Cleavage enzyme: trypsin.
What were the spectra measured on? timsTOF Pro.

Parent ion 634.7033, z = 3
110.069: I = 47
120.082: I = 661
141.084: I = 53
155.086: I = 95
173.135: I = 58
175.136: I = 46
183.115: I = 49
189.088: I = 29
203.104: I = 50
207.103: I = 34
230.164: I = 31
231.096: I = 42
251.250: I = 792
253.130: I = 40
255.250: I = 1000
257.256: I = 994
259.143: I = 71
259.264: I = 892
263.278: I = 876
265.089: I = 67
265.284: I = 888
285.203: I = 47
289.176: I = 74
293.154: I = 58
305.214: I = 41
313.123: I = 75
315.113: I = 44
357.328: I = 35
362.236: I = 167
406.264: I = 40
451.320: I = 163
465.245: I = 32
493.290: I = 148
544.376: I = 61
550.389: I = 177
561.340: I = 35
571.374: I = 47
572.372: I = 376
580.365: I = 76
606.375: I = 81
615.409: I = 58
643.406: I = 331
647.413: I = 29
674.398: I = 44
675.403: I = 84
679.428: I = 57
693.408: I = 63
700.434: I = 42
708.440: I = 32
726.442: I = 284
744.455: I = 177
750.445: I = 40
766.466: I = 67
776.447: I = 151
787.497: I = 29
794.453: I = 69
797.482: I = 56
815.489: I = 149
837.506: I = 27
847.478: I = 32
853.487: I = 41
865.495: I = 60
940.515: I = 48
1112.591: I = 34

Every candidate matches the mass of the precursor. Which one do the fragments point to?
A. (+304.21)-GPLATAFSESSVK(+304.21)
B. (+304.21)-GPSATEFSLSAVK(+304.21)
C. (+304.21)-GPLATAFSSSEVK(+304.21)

Final answer: C, (+304.21)-GPLATAFSSSEVK(+304.21).

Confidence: 90%
Interpreted peaks:
| m/z | ion |
|---|---|
| 451.32 | y1 |
| 550.39 | y2 |
| 679.43 | y3 |
| 766.47 | y4 |
| 853.49 | y5 |
| 940.52 | y6 |
| 362.24 | b1 |
| 572.37 | b3 |
| 643.41 | b4 |
| 744.46 | b5 |
| 815.49 | b6 |
| 726.44 | b5-H2O |
| 797.48 | b6-H2O |
| 544.38 | a3 |
| 615.41 | a4 |
| 787.50 | a6 |
| 120.08 | imm. F |
| 305.21 | intact tag |